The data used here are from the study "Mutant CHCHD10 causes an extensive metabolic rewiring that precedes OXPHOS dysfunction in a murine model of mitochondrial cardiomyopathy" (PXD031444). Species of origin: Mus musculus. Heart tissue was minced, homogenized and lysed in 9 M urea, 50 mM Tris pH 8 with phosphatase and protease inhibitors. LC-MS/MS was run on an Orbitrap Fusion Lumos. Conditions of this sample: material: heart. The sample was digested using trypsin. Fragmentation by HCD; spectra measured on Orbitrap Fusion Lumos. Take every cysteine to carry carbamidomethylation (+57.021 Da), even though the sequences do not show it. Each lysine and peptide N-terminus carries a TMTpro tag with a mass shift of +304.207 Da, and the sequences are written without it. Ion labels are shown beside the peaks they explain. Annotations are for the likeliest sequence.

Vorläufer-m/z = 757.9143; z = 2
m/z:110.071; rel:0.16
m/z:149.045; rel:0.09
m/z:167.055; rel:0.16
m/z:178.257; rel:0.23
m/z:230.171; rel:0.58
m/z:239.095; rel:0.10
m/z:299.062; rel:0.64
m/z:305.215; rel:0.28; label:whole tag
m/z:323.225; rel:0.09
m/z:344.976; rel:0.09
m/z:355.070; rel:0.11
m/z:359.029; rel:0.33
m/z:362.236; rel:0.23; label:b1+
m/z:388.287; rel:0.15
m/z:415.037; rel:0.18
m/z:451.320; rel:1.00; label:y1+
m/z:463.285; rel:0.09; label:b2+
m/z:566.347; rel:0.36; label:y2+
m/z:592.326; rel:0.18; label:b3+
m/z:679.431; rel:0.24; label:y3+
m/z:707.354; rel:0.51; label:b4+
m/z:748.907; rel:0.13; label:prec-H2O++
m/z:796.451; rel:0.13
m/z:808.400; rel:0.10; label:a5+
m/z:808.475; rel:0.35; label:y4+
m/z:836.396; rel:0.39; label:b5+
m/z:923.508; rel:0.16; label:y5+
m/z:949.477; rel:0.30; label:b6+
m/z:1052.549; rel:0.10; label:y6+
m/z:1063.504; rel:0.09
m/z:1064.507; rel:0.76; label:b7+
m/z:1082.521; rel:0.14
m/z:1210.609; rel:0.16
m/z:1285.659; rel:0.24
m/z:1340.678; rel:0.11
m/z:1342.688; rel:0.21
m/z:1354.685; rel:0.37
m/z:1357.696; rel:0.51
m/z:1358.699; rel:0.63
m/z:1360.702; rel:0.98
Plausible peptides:
1. GTEDELDK: 99%
Modifications: only the fixed ones | Chemical formula: C52[13C]14H109N11[15N]4O24 | Theoretical neutral mass: 1513.8121 Da | Intensity explained: 44% | Bond coverage: 7 of 7 | Neutral mass: 1513.814 Da | Order taken from the database: none